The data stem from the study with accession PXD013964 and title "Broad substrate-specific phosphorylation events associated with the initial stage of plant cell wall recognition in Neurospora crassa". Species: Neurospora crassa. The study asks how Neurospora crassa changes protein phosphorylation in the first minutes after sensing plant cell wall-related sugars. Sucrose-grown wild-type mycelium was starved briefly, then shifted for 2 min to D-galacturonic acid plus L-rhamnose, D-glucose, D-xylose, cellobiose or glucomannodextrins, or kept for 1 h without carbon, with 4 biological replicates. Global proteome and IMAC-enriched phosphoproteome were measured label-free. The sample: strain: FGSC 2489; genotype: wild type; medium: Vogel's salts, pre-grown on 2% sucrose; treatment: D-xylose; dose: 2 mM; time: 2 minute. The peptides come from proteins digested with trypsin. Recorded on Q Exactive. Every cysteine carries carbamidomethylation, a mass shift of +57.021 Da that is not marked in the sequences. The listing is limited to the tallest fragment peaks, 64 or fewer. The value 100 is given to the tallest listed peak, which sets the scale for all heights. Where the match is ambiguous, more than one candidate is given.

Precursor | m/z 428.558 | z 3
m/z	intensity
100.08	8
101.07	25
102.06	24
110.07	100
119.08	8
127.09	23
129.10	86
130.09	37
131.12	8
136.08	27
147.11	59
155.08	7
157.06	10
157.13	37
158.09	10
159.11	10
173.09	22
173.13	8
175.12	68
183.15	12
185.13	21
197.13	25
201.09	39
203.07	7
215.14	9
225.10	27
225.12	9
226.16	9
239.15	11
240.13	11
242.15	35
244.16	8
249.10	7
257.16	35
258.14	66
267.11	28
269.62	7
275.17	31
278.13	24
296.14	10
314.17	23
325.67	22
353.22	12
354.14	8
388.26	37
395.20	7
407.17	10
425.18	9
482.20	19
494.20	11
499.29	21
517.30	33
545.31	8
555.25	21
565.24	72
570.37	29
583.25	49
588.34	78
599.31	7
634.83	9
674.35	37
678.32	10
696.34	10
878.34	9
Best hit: ASHEGTIAELQK (confident, 99%)
Modified residues: none
Theoretical neutral mass: 1282.6517 Da
Bond coverage: 9 of 11
Species: Neurospora crassa
Observed mass: 1282.652 Da
Matched peaks: [(110.07, "imm H"), (129.10, "y1-H2O"), (588.34, "y5"), (565.24, "b6-H2O"), (258.14, "y2-NH3"), (147.11, "y1"), (583.25, "b6"), (201.09, "internal AE"), (388.26, "y3"), (157.13, "internal IA-CO"), (130.09, "y1-NH3"), (242.15, "internal LQ"), (257.16, "y2-H2O"), (517.30, "y4"), (275.17, "y2"), (267.11, "internal HE"), (225.10, "internal SH"), (197.13, "internal TI-H2O"), (101.07, "imm Q"), (102.06, "imm E"), (278.13, "b3-H2O"), (314.17, "internal IAE"), (173.09, "internal AE-CO"), (185.13, "internal IA"), (555.25, "a6"), (499.29, "y4-H2O"), (482.20, "b5"), (407.17, "b4-H2O"), (296.14, "b3"), (678.32, "b7-H2O"), (696.34, "b7"), (425.18, "b4"), (215.14, "internal TI"), (354.14, "internal SHE"), (249.10, "internal HE-H2O")]